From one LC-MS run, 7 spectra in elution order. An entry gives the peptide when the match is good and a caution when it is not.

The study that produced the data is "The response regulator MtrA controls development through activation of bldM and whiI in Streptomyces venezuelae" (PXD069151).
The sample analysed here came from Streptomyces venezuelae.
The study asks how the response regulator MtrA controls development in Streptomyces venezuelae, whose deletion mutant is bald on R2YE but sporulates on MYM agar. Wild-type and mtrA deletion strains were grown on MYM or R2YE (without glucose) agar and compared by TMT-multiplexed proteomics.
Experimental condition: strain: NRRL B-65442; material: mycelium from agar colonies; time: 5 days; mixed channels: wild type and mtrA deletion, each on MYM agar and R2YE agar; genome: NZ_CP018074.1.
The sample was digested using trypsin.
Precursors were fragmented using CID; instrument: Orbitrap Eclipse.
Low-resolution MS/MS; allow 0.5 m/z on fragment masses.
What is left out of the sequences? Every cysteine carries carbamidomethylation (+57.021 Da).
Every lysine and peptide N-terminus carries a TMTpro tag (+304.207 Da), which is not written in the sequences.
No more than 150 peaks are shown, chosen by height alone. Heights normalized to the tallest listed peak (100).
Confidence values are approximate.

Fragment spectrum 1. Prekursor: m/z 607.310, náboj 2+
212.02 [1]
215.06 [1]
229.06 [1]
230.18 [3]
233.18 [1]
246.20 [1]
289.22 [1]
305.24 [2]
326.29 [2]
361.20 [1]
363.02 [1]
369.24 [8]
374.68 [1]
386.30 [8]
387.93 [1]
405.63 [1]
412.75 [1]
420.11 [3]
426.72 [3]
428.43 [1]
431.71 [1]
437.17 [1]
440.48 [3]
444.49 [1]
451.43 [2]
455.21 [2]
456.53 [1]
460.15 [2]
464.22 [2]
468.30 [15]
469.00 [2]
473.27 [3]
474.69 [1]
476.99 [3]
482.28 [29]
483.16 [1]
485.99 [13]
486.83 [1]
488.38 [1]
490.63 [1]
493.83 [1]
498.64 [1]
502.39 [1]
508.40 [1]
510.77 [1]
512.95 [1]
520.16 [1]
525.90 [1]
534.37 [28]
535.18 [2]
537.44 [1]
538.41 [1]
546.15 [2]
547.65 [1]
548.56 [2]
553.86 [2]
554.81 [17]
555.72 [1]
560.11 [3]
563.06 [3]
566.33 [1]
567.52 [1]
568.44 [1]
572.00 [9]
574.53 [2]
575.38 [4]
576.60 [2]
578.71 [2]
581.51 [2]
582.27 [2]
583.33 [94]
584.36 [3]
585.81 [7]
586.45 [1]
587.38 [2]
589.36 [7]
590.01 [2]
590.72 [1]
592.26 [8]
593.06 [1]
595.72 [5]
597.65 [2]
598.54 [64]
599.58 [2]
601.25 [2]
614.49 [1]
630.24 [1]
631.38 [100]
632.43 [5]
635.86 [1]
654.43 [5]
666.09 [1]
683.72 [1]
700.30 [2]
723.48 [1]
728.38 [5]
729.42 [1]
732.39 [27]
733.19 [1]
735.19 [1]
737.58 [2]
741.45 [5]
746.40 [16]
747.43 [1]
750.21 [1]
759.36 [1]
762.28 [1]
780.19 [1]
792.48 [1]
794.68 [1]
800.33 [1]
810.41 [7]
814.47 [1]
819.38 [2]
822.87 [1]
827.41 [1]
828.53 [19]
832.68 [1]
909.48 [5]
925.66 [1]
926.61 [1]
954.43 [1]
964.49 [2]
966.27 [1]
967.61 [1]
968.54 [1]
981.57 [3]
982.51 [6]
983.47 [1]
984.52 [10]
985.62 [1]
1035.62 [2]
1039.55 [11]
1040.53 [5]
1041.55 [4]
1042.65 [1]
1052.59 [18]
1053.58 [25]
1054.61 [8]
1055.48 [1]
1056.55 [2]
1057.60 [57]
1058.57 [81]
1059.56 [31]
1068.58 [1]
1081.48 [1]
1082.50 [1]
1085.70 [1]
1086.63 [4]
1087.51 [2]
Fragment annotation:
631.38	y7
583.33	b2
598.54	precursor-H2O 2+
828.53	b5
746.40	y8
468.30	b1
1039.55	b8
369.24	y4-NH3
386.30	y4
810.41	b5-H2O
982.51	b7
632.43	y7 13C
728.38	y8-H2O
654.43	b3
741.45	b4
1040.53	b8 13C
584.36	b2 13C
473.27	y5
440.48	a1
455.21	y5-H2O
729.42	y8-H2O 13C
747.43	y8 13C
983.47	b7 13C
Assignment: YDASSPGGR
Certainty: 99%
Close rivals: none in contention
Modified residues: only the fixed ones | Share of listed intensity explained: 42% | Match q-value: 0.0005

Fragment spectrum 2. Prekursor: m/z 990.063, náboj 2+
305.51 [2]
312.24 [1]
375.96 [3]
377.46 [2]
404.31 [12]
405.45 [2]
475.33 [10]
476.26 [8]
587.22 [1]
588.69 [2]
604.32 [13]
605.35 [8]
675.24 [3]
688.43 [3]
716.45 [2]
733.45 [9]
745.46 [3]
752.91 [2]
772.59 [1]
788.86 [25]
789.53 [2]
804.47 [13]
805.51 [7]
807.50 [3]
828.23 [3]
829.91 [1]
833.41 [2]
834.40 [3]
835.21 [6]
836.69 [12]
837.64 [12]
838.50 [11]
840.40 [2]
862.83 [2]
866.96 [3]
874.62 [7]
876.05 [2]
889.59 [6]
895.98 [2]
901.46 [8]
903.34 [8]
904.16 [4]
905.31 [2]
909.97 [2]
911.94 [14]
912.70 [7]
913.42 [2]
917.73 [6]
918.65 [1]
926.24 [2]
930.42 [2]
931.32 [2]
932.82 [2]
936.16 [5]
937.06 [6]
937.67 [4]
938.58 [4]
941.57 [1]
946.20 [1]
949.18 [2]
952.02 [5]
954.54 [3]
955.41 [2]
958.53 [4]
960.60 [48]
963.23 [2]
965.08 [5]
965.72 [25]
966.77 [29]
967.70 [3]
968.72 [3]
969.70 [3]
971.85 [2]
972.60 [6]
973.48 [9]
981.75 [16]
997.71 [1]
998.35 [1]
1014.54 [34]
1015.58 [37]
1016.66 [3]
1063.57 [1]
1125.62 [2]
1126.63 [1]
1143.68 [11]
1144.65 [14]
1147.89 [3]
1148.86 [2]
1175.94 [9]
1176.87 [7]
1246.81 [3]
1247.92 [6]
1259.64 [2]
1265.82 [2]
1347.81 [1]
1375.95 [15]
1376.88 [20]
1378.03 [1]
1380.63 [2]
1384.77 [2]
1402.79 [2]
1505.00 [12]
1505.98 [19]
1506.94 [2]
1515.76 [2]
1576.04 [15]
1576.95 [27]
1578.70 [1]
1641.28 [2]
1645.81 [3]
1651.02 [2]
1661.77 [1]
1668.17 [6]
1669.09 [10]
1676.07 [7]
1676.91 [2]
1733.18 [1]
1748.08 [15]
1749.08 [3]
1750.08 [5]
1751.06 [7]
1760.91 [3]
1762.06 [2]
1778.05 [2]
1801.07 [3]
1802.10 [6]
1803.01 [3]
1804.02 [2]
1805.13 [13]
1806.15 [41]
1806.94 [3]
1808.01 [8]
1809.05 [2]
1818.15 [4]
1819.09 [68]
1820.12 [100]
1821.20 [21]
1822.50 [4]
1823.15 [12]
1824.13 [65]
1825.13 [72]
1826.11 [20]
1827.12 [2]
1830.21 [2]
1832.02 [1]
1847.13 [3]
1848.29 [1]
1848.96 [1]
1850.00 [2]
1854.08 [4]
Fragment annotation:
1014.54	y8
788.86	y10 2+
965.72	b3
1576.04	y10
1375.95	b7
804.47	y6
1805.13	b10
604.32	y4
404.31	b1
1505.00	b8
836.69	b2
1143.68	y9
475.33	y3
1175.94	b5
733.45	y5
1176.87	b5 13C
805.51	y6 13C
1668.17	b9
937.67	a3
1246.81	b6
1147.89	a5
1125.62	y9-H2O
405.45	b1 13C
312.24	y2
Assignment: VKEPIAEEYHR
Certainty: 99%
Close rivals: none in contention
Modified residues: only the fixed ones | Share of listed intensity explained: 21% | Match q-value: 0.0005 | Source protein: Alanine dehydrogenase (ald, A0A5P2AZD2)

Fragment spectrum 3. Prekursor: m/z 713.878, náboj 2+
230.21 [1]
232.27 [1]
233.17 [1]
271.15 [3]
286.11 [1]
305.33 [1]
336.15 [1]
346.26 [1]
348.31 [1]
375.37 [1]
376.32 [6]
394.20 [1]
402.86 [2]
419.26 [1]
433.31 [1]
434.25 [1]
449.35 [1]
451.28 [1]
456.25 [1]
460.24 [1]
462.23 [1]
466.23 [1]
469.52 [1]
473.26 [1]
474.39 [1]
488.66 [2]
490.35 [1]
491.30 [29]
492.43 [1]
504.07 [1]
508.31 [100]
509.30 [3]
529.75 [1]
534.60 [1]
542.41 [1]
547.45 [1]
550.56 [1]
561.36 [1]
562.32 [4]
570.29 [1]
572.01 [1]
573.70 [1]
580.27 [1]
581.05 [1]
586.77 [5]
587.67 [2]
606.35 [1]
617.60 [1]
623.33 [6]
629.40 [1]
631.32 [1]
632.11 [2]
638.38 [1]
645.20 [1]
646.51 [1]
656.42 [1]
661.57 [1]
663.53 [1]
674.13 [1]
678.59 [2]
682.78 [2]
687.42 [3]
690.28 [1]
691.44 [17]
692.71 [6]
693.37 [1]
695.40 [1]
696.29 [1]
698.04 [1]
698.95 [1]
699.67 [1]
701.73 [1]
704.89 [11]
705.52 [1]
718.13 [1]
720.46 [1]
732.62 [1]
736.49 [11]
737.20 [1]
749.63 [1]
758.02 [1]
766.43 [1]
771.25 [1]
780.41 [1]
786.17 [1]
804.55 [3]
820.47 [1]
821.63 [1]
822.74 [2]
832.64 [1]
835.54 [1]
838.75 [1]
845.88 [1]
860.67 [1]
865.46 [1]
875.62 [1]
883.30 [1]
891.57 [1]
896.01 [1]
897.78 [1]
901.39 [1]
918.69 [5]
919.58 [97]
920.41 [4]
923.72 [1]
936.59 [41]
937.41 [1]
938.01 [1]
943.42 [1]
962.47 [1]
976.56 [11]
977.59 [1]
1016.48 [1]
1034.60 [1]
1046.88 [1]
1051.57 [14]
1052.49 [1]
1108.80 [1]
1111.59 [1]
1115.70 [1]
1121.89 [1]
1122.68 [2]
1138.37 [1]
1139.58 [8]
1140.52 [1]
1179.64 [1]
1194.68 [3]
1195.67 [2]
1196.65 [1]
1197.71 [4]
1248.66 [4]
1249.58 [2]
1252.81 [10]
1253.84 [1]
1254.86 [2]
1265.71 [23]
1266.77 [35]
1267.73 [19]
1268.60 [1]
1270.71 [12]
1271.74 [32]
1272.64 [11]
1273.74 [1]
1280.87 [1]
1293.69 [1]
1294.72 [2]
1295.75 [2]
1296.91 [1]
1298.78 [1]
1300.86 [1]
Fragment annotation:
508.31	y4
919.58	b6
936.59	y8
491.30	b2
691.44	b4
1051.57	y9
736.49	y6
704.89	precursor-H2O 2+
976.56	b7
1252.81	b9
1139.58	b8
623.33	y5
376.32	b1
562.32	b3
920.41	b6 13C
509.30	y4 13C
804.55	b5
271.15	y2-NH3
1122.68	b8-NH3
937.41	y8 13C
977.59	b7 13C
1052.49	y9 13C
1253.84	b9 13C
492.43	b2 13C
1140.52	b8 13C
Assignment: ADAELDGYLR
Certainty: 99%
Close rivals: none in contention
Modified residues: only the fixed ones | Share of listed intensity explained: 61% | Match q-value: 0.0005 | Source protein: LysR family transcriptional regulator (DEJ46_26265, A0A5P2AX06)

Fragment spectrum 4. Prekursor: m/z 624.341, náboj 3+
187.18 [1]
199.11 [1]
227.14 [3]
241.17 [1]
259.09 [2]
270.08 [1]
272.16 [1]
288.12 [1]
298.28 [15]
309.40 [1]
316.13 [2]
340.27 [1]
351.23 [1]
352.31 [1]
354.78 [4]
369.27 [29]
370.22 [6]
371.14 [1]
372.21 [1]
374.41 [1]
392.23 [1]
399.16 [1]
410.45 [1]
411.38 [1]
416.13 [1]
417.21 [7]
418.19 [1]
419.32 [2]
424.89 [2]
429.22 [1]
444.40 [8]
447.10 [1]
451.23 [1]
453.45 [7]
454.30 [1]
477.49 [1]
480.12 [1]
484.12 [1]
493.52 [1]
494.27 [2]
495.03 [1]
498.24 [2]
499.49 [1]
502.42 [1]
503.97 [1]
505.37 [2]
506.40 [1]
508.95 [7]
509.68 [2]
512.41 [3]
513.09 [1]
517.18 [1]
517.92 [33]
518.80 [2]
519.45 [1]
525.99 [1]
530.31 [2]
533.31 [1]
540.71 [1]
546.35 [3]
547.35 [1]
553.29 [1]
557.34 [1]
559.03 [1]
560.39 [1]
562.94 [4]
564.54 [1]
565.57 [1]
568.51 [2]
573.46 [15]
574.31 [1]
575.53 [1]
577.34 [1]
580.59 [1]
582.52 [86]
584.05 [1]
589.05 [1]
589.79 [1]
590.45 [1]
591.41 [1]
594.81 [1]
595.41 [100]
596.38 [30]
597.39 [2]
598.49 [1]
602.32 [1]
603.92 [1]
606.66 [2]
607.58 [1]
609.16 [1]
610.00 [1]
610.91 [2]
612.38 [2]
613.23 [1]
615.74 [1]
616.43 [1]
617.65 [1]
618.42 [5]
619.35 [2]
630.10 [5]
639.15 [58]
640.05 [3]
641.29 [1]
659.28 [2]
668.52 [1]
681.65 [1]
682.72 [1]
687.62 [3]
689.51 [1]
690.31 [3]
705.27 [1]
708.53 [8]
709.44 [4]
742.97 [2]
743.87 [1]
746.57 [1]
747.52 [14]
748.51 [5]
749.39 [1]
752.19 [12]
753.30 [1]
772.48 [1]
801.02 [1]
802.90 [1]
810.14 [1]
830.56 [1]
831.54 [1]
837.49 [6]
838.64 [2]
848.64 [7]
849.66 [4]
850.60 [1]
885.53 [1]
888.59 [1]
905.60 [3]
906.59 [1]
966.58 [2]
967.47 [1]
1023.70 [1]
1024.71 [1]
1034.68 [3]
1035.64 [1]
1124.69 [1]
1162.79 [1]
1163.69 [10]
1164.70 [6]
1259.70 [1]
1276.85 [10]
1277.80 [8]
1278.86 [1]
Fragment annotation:
595.41	y5
582.52	b8 2+
639.15	b9 2+
517.92	b7 2+
596.38	y5 13C
369.27	y3
573.46	b8-H2O 2+
298.28	y5 2+
747.52	b4
752.19	b11 2+
1276.85	b9
1163.69	b8
708.53	y6
1277.80	b9 13C
848.64	b5
508.95	b7-H2O 2+
837.49	y7
370.22	y3 13C
1164.70	b8 13C
630.10	b9-H2O 2+
748.51	b4 13C
709.44	y6 13C
562.94	y10 2+
849.66	b5 13C
354.78	y6 2+
905.60	b6
687.62	b10 2+
1034.68	b7
512.41	y9 2+
838.64	y7 13C
419.32	y7 2+
906.59	b6 13C
1035.64	b7 13C
Assignment: SLLETGEELPEPPR
Certainty: 99%
Close rivals: none in contention
Modified residues: only the fixed ones | Share of listed intensity explained: 79% | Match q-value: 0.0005 | Source protein: Transcriptional regulator (DEJ46_02335, A0A5P2AIZ8)

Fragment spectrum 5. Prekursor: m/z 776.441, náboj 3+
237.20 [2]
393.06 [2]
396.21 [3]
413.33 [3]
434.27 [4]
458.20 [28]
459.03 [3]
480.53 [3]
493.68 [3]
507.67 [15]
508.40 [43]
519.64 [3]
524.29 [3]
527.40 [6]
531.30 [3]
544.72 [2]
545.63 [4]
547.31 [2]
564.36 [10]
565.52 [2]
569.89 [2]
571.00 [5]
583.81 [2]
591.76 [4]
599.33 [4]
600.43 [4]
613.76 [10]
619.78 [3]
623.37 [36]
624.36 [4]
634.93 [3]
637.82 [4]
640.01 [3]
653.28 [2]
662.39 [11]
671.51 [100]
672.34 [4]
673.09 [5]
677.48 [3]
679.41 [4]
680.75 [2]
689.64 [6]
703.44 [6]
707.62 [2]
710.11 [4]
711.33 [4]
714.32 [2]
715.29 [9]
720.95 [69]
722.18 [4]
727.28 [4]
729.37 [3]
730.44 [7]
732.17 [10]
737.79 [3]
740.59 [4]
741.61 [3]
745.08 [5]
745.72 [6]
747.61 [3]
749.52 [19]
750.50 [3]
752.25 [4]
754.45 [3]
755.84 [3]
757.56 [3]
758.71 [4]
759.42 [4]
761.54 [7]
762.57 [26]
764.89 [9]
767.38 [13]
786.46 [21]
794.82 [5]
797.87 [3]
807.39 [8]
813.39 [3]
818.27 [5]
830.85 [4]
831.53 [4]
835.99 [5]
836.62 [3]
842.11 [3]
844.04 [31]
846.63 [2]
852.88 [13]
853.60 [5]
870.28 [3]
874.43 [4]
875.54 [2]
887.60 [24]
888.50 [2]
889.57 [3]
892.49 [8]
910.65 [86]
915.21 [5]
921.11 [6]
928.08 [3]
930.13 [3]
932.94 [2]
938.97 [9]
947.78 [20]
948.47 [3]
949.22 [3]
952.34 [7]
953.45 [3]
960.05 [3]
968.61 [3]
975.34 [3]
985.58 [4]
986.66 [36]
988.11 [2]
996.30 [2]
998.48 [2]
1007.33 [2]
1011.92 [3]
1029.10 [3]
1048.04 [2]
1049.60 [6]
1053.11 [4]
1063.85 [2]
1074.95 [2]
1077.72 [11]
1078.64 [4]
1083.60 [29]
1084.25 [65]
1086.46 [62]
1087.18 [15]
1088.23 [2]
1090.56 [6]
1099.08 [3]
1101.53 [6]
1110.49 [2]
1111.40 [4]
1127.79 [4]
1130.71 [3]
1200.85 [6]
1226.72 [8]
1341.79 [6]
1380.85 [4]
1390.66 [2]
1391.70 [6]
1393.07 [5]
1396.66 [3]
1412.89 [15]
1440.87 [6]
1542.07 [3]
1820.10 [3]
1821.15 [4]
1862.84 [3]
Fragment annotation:
671.51	b9 2+
910.65	b13 2+
720.95	b10 2+
508.40	y2
623.37	y3
986.66	y6
844.04	b12-H2O 2+
1083.60	y7-H2O
458.20	b5 2+
762.57	b11-H2O 2+
887.60	y5 or a5
786.46	y4
947.78	y14 2+
1412.89	y10
507.67	b6 2+
852.88	b12 2+
662.39	b9-H2O 2+
613.76	b8 2+
564.36	b7 2+
764.89	y11 2+
938.97	b14 2+ or y14-H2O 2+
1226.72	b8
703.44	b3
1440.87	b10
1341.79	b9
1821.15	b13 13C
1127.79	b7
624.36	y3 13C
1820.10	b13
968.61	y6-H2O
547.31	b2
Assignment: ELRPDVIVDVTYDGK
Certainty: 99%
Close rivals: none in contention
Modified residues: only the fixed ones | Share of listed intensity explained: 53% | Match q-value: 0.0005 | Source protein: ABC transporter substrate-binding protein (DEJ46_22630, A0A5P2ATT8)

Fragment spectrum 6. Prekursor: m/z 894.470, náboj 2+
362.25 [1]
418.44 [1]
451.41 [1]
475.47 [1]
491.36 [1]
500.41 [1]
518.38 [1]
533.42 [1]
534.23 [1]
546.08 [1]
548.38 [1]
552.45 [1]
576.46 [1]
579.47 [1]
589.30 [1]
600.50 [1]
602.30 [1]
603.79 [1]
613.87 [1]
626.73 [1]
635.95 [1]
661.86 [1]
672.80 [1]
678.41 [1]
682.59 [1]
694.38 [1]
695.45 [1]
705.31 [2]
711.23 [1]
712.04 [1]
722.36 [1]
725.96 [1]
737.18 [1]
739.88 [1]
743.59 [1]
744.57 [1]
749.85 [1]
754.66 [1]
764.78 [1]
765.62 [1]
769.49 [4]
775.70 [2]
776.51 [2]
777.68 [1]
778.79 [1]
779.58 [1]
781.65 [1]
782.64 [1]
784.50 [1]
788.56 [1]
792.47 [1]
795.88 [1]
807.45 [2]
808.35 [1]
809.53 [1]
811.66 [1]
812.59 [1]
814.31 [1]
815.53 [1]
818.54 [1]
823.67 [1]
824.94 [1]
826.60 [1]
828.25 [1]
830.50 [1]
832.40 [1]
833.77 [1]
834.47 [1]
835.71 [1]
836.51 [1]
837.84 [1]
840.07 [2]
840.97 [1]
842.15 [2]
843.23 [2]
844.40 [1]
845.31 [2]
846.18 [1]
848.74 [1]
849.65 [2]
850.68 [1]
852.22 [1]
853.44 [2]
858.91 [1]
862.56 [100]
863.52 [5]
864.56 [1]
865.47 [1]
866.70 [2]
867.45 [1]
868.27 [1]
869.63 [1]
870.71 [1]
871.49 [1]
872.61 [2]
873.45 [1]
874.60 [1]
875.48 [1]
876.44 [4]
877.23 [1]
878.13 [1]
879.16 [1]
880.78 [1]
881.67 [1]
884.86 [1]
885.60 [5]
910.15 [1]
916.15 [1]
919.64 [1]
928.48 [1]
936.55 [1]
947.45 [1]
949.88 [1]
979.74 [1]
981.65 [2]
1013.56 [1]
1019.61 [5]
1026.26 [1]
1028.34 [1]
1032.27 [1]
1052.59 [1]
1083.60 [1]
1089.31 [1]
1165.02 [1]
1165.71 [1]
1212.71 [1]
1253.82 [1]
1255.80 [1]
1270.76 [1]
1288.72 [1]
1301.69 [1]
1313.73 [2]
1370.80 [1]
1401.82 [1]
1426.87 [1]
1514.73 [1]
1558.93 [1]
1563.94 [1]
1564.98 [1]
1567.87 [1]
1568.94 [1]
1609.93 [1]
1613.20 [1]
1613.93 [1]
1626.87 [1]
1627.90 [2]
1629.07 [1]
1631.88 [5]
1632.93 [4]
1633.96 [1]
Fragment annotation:
885.60	precursor-H2O 2+
981.65	b6
Assignment: GLTEFEAM[Oxidation]AMIVR
Certainty: 75%
Close rivals: GLTEFEAMAM[Oxidation]IVR 15%
These differ only in where the modification sits.
Source protein: Fe-S cluster assembly protein SufB (sufB, A0A5P2DIR1)

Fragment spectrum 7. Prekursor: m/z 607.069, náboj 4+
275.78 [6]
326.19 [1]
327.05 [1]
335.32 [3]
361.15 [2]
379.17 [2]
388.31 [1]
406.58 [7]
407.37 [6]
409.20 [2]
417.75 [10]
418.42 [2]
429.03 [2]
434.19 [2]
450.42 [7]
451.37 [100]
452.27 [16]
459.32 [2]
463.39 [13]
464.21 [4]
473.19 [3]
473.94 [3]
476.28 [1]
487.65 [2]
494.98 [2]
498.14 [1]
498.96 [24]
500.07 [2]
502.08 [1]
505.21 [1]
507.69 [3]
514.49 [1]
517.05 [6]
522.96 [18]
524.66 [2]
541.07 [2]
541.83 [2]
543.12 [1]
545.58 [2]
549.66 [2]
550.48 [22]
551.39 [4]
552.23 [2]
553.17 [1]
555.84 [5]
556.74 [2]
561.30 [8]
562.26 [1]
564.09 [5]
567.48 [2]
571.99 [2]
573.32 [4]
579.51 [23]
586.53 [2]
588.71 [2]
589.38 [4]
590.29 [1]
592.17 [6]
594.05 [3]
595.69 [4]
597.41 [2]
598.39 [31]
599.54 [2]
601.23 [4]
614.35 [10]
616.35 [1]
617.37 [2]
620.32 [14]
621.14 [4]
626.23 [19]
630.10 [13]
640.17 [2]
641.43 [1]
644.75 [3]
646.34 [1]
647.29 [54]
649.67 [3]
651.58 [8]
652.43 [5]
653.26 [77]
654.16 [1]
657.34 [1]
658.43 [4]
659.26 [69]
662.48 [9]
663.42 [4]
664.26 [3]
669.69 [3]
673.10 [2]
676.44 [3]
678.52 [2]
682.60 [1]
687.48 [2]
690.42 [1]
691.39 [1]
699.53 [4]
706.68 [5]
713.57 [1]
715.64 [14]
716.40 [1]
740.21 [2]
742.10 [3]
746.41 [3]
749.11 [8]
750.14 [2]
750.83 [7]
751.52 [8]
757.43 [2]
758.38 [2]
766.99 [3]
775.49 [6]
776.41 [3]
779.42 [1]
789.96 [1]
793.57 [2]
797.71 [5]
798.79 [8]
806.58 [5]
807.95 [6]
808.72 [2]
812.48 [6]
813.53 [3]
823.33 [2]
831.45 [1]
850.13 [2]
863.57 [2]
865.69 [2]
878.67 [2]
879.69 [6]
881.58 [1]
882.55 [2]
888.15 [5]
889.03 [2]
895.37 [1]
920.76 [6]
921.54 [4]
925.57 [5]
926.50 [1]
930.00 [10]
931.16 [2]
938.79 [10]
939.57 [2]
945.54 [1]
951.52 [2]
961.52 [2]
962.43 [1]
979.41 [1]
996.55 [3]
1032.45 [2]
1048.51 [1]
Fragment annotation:
451.37	y1
498.96	b6 2+
550.48	y2
452.27	y1 13C
715.64	y10 2+
463.39	b5 2+
938.79	b14 2+
798.79	y12-H2O 2+
749.11	b11 2+
651.58	y3
812.48	b4
925.57	b5
551.39	y2 13C
813.53	b4 13C
926.50	b5 13C
Assignment: EAFCLANTDAVDYTVK
Certainty: 99%
Close rivals: none in contention
Modified residues: only the fixed ones | Share of listed intensity explained: 26% | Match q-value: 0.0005 | Source protein: Protein-lysine 6-oxidase (DEJ46_37965, A0A5P2B4V0)